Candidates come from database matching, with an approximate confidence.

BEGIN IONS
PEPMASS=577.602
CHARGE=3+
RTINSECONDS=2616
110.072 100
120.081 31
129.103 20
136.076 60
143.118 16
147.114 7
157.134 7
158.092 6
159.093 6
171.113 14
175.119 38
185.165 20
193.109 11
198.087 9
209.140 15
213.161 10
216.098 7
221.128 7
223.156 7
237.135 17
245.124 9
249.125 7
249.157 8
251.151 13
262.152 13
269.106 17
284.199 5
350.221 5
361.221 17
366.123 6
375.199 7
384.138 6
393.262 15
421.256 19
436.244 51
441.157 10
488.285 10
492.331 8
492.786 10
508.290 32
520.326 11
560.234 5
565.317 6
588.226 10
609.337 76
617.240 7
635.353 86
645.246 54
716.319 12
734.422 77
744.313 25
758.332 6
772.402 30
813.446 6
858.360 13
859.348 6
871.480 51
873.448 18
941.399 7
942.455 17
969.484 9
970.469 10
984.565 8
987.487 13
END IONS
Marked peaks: 175.119 (y1 +R); 262.152 (y2 +S); 361.221 (y3 +V); 508.290 (y4 +F); 609.337 (y5 +T); 772.402 (y6 +Y); 873.448 (y7 +T); 987.487 (y8 +N); 269.106 (b2 +HM); 384.138 (b3 +D); 441.157 (b4 +G); 588.226 (b5 +F); 645.246 (b6 +G); 744.313 (b7 +V); 858.360 (b8 +N); 158.092 (y1-NH3); 245.124 (y2-NH3); 969.484 (y8-H2O); 970.469 (y8-NH3); 366.123 (b3-H2O); 941.399 (b9-H2O); 560.234 (a5); 716.319 (a7); 198.087 (int(NT-H2O)); 216.098 (int(NT)); 221.128 (int(TF-CO)); 249.125 (int(TF)); 110.072 (imm(H)); 120.081 (imm(F)); 136.076 (imm(Y))
Putative IDs:
1. HMDGFGVNTYTFVSR (99%)
Calculated mass: 1729.7882 Da; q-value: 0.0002; Measured neutral mass: 1729.784 Da
Probable co-eluting peptide: GLLHVFLAER, charge 2, m/z 577.84; its peaks: 171.113 (b2); 284.199 (b3); 375.199 (y3); 421.256 (b4); 488.285 (y4); 520.326 (b5); 635.353 (y5); 734.422 (y6); 871.480 (y7); 984.565 (y8)

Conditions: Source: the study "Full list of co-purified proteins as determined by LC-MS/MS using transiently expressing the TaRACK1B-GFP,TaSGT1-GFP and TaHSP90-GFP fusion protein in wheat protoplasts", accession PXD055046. Sampled organism(s): Triticum aestivum. GFP-tagged wheat proteins TaRACK1B, TaSGT1 and TaHSP90 were transiently expressed in wheat protoplasts and immunoprecipitated to identify their co-purifying interacting proteins by LC-MS/MS. Each run holds the pull-down of one bait protein. Sample conditions: material: protoplasts; genotype: transient expression of TaSGT1-GFP; treatment: bait TaSGT1-GFP; time: 16 h after transfection; extract: immunoprecipitation eluate. Digest: trypsin. Frag. method: HCD.